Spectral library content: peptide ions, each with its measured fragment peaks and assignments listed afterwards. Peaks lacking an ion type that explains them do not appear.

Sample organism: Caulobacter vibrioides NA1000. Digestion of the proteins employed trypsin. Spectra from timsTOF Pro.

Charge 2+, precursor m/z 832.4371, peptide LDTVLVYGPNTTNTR
229.117 <7> b2
312.155 <12> b3-H2O
314.206 <19> int TVL
316.149 <4> int DTV
330.165 <11> b3
373.189 <20> y3-NH3
401.239 <9> a4
402.200 <6> y7++
411.221 <23> b4-H2O
429.235 <40> b4
430.720 <4> y8++
524.311 <15> b5-H2O
542.317 <57> b5
613.386 <4> a6
618.320 <10> y11++
623.374 <10> b6-H2O
641.387 <27> b6
786.437 <11> b7-H2O
803.397 <17> y7
804.443 <7> b7
860.422 <87> y8
1023.483 <100> y9
1122.561 <25> y10
1235.618 <9> y11
ID confidence: very strong, 99%

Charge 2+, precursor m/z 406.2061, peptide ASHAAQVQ
278.123 <11> b3-H2O
296.136 <8> b3
367.173 <68> b4
410.218 <7> a5
438.210 <100> b5
538.271 <9> a6
566.270 <30> b6
637.339 <4> a7
665.344 <14> b7
ID confidence: strong, 85%

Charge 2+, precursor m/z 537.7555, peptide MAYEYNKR
303.214 <4> y2
346.182 <4> y5-H2O++
366.155 <4> b3
400.226 <5> y3-NH3
417.260 <9> y3
428.206 <3> y6-NH3++
472.237 <14> y7++
563.293 <5> y4-NH3
580.320 <32> y4
691.353 <2> y5-H2O
709.361 <45> y5
872.429 <100> y6
926.443 <2> y7-NH3
943.464 <29> y7
1074.512 <36> prec
ID confidence: very strong, 99%

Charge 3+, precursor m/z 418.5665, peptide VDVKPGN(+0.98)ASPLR
227.641 <8> y4-H2O++
271.175 <4> y2-NH3
341.145 <8> int PGN(+0.98)A
368.225 <2> y3-NH3
385.256 <9> y3
470.766 <3> y9++
472.288 <20> y4
526.306 <2> y5-NH3
543.325 <55> y5
641.323 <3> y6-NH3
658.354 <36> y6
697.362 <3> y7-H2O
698.341 <2> y7-NH3
715.368 <37> y7
795.403 <5> y8-NH3
812.423 <100> y8
852.415 <4> b9-NH3
940.518 <5> y9
ID confidence: very strong, 99%